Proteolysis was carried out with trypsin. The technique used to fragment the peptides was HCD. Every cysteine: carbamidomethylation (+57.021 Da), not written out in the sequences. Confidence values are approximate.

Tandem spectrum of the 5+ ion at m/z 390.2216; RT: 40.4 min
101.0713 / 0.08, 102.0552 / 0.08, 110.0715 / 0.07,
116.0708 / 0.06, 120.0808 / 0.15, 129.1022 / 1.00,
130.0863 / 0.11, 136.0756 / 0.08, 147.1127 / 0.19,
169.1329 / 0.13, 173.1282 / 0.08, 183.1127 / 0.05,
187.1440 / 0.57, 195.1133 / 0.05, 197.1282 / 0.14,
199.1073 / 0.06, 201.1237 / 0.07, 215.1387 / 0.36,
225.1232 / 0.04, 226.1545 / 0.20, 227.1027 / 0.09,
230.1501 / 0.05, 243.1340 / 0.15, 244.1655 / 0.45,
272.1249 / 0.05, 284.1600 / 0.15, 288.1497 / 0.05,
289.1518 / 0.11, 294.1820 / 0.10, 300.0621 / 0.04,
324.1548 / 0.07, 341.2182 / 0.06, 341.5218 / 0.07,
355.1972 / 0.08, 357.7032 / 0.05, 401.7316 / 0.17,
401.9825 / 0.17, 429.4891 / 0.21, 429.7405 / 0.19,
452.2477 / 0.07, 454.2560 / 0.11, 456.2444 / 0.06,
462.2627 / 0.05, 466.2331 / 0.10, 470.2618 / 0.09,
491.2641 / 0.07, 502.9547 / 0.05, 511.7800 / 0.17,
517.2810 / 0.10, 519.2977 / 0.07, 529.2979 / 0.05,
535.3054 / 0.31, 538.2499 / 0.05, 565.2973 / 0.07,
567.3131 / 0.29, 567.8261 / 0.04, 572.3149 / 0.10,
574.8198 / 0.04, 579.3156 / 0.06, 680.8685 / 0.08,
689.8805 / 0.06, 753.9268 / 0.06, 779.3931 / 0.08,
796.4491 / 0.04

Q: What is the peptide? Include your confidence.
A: TIEPKEVKPETKPPEPK
Confidence: confident

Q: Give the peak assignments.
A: 102.0552 imm. E | 129.1022 y1-H2O | 130.0863 y1-NH3 | 147.1127 y1 | 187.1440 a2 | 195.1133 internal PP | 197.1282 b2-H2O | 199.1073 internal EP-CO | 215.1387 b2 | 225.1232 internal IE-H2O | 226.1545 y2-H2O | 227.1027 internal EP | 230.1501 internal TK | 243.1340 internal IE | 244.1655 y2 | 284.1600 y5²⁺ | 324.1548 internal PPE | 341.5218 y9³⁺ | 355.1972 y3-H2O | 452.2477 y4-H2O | 456.2444 internal KPET | 470.2618 y4 | 502.9547 y13³⁺ | 511.7800 y9²⁺ | 535.3054 y14³⁺ | 567.3131 y5 | 689.8805 y12²⁺ | 753.9268 y13²⁺ | 796.4491 y7

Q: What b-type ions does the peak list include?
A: b2.

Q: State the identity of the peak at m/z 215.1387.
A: m/z 215.1387 is b2: the first 2 residues (TI), charge 1+.

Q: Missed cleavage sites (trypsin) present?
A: 1 left uncut: after K5.